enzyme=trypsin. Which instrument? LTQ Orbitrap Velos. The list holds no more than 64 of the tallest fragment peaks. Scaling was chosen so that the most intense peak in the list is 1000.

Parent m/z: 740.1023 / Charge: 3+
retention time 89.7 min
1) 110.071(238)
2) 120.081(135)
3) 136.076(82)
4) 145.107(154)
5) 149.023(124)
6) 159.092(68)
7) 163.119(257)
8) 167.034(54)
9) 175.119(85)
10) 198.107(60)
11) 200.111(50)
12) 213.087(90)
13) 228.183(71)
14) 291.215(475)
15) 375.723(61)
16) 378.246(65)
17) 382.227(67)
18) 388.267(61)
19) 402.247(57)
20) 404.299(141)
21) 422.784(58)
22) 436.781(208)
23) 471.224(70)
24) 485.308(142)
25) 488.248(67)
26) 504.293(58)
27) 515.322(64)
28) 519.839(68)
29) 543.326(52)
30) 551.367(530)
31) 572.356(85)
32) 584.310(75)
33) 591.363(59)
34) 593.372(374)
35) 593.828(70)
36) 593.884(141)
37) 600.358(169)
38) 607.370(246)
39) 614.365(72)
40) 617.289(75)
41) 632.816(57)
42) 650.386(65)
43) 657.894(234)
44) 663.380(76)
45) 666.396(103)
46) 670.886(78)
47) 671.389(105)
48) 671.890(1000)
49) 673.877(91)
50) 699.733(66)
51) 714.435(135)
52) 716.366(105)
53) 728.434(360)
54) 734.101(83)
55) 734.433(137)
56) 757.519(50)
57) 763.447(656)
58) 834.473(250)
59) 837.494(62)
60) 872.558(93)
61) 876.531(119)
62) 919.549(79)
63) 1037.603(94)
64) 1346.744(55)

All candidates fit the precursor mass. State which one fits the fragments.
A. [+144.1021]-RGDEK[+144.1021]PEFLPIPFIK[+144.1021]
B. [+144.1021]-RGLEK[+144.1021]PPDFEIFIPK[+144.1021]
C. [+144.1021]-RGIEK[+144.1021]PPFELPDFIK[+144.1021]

The answer is C.

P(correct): 99%
Assigned peaks: 120.081: F immonium; 213.087: int. PD; 291.215: y1; 382.227: y5++; 402.247: int. EK[+144.1021]; 404.299: y2; 436.781: b5++; 471.224: int. PPFE; 485.308: b6++; 551.367: y3; 572.356: int. GIEK[+144.1021]; 584.310: int. PPFEL; 600.358: b4; 607.370: b8++; 663.380: b9-NH3++; 666.396: y4; 671.890: b9++; 673.877: y10++; 728.434: b10++; 734.101: precursor-H2O+++; 734.433: precursor-NH3+++; 763.447: y5; 834.473: b12++; 872.558: b5; 876.531: y6; 1346.744: y10